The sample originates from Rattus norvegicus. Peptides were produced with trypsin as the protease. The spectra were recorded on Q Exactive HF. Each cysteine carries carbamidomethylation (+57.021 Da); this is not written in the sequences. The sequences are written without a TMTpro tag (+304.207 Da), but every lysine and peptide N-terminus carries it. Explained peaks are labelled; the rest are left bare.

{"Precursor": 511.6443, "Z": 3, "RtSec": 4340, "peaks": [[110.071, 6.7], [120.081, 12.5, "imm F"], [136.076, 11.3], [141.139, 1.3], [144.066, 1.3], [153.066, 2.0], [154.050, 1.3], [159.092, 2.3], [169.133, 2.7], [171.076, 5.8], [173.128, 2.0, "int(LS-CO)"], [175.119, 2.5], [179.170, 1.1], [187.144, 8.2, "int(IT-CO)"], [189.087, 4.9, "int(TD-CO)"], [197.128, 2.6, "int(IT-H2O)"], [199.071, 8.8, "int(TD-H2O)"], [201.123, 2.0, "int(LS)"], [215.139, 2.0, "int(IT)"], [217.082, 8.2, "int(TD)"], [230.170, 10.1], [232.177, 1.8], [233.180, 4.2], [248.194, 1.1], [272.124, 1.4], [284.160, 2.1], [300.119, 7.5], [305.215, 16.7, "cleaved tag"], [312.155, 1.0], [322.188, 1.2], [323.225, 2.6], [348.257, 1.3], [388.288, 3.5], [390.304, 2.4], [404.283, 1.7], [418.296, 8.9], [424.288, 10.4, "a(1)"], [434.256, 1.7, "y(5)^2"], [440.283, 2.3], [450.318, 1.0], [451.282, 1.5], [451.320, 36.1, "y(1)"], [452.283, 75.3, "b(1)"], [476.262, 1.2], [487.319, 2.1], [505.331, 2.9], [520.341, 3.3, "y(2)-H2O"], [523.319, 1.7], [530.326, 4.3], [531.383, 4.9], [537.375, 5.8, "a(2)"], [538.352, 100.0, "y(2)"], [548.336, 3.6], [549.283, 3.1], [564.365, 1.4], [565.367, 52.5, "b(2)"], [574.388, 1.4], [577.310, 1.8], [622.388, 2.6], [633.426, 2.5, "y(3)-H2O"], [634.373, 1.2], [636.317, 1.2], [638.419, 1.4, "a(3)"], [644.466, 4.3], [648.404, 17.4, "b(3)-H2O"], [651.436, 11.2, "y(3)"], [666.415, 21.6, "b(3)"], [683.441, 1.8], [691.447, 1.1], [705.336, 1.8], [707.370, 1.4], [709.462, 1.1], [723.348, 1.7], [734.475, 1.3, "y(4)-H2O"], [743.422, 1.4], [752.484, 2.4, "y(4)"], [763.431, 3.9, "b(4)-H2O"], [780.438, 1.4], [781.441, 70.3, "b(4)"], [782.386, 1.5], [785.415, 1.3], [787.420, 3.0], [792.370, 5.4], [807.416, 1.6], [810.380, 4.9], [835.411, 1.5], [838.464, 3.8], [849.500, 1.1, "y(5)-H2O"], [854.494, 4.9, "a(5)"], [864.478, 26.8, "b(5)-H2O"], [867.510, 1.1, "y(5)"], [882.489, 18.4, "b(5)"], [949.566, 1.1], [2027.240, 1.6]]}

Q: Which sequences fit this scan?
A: FITDTLSK (very high, 99%)